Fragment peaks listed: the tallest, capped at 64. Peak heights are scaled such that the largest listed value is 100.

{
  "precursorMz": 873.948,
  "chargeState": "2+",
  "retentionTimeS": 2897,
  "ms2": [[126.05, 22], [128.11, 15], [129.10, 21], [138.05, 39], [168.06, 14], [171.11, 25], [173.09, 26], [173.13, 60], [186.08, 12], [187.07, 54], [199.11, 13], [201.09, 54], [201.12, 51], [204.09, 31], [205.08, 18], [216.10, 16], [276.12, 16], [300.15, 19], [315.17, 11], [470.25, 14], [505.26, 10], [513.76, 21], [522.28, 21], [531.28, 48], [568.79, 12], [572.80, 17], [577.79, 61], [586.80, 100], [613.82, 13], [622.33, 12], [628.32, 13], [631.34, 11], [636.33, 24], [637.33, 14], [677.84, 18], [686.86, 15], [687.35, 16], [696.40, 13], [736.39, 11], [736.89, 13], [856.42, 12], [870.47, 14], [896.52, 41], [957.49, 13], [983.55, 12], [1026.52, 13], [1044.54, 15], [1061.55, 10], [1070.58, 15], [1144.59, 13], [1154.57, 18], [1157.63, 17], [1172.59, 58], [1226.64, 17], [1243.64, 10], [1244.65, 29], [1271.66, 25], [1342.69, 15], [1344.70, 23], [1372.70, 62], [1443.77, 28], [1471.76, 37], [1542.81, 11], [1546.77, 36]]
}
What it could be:
1. VTPTVRIESSSSQVAEG: 0.99
Mods: none | Formula: C72H123N21O29 | Share of listed intensity explained: 43% | Bonds covered: 9 of 16 | Order not shown by the fragments: V1-T2, P3-E8, E16-G17
Peak annotations:
b13 1372.70
a2 173.13
y2-H2O 187.07
b2 201.12
b8 896.52
b14 1471.76
y15 1546.77
b12 1244.65
a14 1443.77
a13 1344.70
internal-TPT 300.15
y2 205.08
b13-H2O++ 677.84
b12-H2O 1226.64
b11 1157.63
y3 276.12
b13++ M+1 687.35
b10 1070.58
b13++ 686.86
internal-PTVRIE 696.40
b12-H2O++ 613.82
b14++ M+1 736.89
b9 983.55
internal-SQV 315.17
b14++ 736.39
b15 1542.81

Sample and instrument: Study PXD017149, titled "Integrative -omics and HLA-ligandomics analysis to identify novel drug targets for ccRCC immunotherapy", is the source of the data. Biological source: Homo sapiens. HLA class I (W6/32) and class II (Tü39, L243) peptide complexes immunoaffinity purified from tissue; peptides analysed by reversed-phase nanoLC-MS/MS on LTQ Orbitrap, five technical replicates per sample; Proteome Discoverer search, unspecific cleavage, 5% FDR. Sample conditions: material: tumor tissue; clinical group: clear cell renal cell carcinoma; extract: HLA class II peptides (Tü39 and L243 immunoprecipitation). No protease digestion was performed before the peptides were measured. Mass spectrometer: LTQ Orbitrap. Fragmentation method: HCD.